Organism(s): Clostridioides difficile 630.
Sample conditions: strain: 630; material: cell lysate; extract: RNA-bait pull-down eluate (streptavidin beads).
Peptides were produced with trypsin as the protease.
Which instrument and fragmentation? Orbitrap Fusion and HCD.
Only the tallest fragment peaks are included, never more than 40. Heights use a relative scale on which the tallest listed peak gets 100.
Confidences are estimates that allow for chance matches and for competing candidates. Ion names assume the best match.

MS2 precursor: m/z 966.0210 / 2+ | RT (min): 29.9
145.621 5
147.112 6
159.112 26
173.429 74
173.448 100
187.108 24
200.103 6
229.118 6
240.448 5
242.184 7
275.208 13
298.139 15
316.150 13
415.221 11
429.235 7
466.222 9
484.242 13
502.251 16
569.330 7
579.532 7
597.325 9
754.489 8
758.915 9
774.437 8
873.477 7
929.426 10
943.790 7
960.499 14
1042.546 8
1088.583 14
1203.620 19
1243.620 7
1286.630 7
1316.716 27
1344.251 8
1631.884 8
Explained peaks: y(1) 147.112 | y(2) 275.208 | y(6) 774.437 | y(8) 960.499 | y(9) 1088.583 | y(10) 1203.620 | y(11) 1316.716 | y(13)^2+ 758.915 | b(2) 187.108 | b(4) 415.221 | b(5) 502.251 | b(5)-H2O 484.242 | b(6)-H2O 597.325 | a(2) 159.112 | internal ID 229.118 | internal IK 242.184 | internal IDS-H2O 298.139 | internal IDS 316.150 | internal IDSI 429.235
Matches:
- SVIDSILDKADEQEIKK, 99%
Modifications: none | Formula: C83H143N21O31 | Calculated mass: 1930.0259 Da | Mass error: +0.8 ppm | Share of listed intensity explained: 48% | Cleavages seen: 10 of 16 | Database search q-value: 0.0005 | From protein: Protein translocase subunit SecA 2 (secA2, Q183M9) | Measured neutral mass: 1930.027 Da | Order not shown by the fragments: S1-V2, I3-D4, A10-D11, E12-I15